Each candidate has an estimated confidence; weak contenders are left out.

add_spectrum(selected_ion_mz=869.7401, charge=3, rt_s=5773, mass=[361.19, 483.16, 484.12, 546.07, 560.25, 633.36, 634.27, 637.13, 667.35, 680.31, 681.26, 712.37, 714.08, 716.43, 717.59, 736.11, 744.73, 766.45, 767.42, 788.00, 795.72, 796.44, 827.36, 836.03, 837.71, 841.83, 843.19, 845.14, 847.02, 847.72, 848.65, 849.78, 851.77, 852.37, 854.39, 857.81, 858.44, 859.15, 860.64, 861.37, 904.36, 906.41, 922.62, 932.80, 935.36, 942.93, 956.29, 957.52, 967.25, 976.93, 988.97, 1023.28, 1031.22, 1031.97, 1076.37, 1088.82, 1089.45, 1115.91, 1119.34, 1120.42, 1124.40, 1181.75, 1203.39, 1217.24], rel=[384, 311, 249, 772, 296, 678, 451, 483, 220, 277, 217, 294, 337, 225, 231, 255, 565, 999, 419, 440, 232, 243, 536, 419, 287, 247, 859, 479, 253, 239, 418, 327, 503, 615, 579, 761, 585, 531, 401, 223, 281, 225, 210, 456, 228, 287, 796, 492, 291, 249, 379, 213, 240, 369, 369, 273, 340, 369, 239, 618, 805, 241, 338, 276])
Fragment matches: y3 = 361.19, y6 = 546.07, y7 = 633.36, y8 = 796.44, y9 = 956.29, y10 = 1119.34, y10 2+ = 560.25, b3 = 483.16, b5 = 667.35, b6 = 766.45, b11 2+ = 637.13, b12 2+ = 680.31, b13 2+ = 744.73, b15 2+ = 906.41, b17 2+ = 1031.97, b19 2+ = 1088.82, b20 2+ = 1124.40, b21 2+ = 1181.75, b22 2+ = 1217.24, y13-H2O 2+ = 716.43, b13-H2O 2+ = 736.11, b6 iso1 = 767.42
Proposed peptide: [TMT6plex]-GPVLAVTM[Oxidation]GSNSEYC[Carbamidomethyl]YSGGADAR, probable
Mods: a TMT 6/10/11-plex tag on the N-terminus, oxidation on M8 and carbamidomethylation on C15
Elemental formula: C106[13C]4H172N29[15N]O39S2
Theoretical neutral mass: 2606.1944 Da
Error: +1.6 ppm
Backbone bonds with an ion: 14 of 22
Protein's organism: Mus musculus
Residues the ladder does not order: G1-V3, L4-A5, T7-N11

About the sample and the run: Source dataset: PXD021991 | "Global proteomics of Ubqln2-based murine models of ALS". The study's record names Homo sapiens and Mus musculus. Urea lysis, reduction/alkylation, methanol-chloroform precipitation, LysC/trypsin digestion, TMT10-plex labelling, basic-pH reversed-phase fractionation (12 fractions), nanoLC C18 with SPS-MS3 on an Orbitrap Fusion. The sample: material: hippocampus; tmt channels: Ubqln2 knockout and wild type littermates mixed; method: TMT10-plex SPS-MS3, Orbitrap Fusion; fraction: 6. Cleaved with trypsin. Fragmentation method: CID. Fragment m/z values are accurate only to about 0.5.